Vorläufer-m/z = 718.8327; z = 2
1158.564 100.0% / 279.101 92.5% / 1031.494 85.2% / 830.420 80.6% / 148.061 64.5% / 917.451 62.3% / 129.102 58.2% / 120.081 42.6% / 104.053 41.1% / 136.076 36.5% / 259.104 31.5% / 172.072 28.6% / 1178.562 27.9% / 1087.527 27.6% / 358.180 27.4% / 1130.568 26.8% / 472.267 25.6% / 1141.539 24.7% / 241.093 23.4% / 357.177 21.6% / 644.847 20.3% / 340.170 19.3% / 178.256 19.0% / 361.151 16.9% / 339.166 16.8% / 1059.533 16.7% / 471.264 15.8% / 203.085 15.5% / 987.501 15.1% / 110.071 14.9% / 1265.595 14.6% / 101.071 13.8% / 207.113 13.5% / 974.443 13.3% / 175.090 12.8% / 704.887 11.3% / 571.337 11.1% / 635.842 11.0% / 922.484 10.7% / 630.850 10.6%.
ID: GNSFNSPRNLAME - high
Modified residues: none
Calculated monoisotopic mass: 1435.6514 Da
Precursor mass error: -0.4 ppm
Backbone bonds with an ion: 9 of 12
From protein: Eukaryotic translation initiation factor 3 subunit D (EIF3D, O15371)
Observed mass: 1435.651 Da
Order not fixed by the main ion series: G1-N2, P7-N9
Fragment ions:
mz,ion
1158.564,b11
279.101,y2
1031.494,y9
830.420,y7
148.061,y1
917.451,y8
120.081,imm. F
104.053,imm. M
259.104,b3
172.072,b2
1178.562,y10
1087.527,b10
358.180,y6-H2O++
1130.568,a11
1141.539,b11-NH3
241.093,b3-H2O
1059.533,a10
203.085,internal AM
1265.595,y11
974.443,b9
175.090,internal AM-CO

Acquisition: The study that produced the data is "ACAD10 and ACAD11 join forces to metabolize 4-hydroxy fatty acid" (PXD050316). Source species: Homo sapiens. Experimental condition: material: cell lysate affinity pull-down; extract: anti-HA pull-down. Proteolytic enzyme: Glu-C. Spectra were recorded on Orbitrap Fusion Lumos using HCD fragmentation.